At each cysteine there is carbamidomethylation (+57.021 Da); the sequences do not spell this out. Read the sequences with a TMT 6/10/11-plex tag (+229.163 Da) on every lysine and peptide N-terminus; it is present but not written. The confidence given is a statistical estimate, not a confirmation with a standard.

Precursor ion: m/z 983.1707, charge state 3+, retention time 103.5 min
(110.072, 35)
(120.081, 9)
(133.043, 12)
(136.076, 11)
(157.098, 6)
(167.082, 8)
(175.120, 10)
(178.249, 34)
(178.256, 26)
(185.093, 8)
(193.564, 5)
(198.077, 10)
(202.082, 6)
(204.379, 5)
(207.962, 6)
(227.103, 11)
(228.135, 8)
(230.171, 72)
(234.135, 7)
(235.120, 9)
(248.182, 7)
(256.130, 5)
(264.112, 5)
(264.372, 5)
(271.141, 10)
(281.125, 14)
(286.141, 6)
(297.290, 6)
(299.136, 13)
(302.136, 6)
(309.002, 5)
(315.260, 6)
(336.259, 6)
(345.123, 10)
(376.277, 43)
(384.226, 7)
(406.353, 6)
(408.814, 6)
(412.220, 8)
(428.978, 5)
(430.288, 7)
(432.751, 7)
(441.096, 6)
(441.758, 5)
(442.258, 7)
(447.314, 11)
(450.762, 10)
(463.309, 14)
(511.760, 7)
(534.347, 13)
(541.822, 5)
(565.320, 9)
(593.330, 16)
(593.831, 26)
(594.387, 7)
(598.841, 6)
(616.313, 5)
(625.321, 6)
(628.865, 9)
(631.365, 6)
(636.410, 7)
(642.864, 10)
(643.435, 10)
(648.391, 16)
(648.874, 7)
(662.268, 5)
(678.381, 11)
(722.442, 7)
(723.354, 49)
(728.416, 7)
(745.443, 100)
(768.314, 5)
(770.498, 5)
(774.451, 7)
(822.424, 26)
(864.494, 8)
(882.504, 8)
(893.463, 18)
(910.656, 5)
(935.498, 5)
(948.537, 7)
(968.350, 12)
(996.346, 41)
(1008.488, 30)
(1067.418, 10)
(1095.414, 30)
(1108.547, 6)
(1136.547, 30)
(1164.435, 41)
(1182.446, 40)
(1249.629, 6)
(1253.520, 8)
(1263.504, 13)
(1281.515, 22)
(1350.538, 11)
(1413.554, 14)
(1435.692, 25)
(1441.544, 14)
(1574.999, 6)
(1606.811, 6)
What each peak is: 110.072 is immonium H, 136.076 is immonium Y, 230.171 is cleaved tag, 286.141 is internal DVA, 376.277 is y(1), 432.751 is y(6)-H2O++, 441.758 is y(6)++, 463.309 is y(2), 534.347 is y(3), 631.365 is y(4)-NH3, 648.391 is y(4), 723.354 is b(4), 728.416 is y(5)-NH3, 745.443 is y(5), 822.424 is b(5), 864.494 is y(6)-H2O, 882.504 is y(6), 893.463 is b(6), 1008.488 is b(7), 1108.547 is a(8), 1136.547 is b(8), 1249.629 is b(9), 1435.692 is b(11)
Top candidate: TNYDVADQLADIGM[Oxidation]EAIHPNASK
Confidence: 0.99
Mods: oxidation on M14 | Chemical formula: C121[13C]8H205N31[15N]2O43S | Monoisotopic mass: 2946.4799 Da | Backbone bonds with an ion: 13 of 22 | Taxon: Desulfitobacterium hafniense | Precursor neutral mass: 2946.490 Da | Stretches of unproven order: T1-D4, A10-D11, I12-I17

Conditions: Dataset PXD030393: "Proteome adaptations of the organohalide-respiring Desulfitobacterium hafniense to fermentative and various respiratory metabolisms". Sample source (organism): Desulfitobacterium hafniense DCB-2. Experimental condition: strain: DCB-2; material: cells; extract: OFF-Gel peptide fraction; fraction: 01. Digest: trypsin. For these measurements the instrument was Orbitrap Fusion Lumos and fragmentation was done by HCD.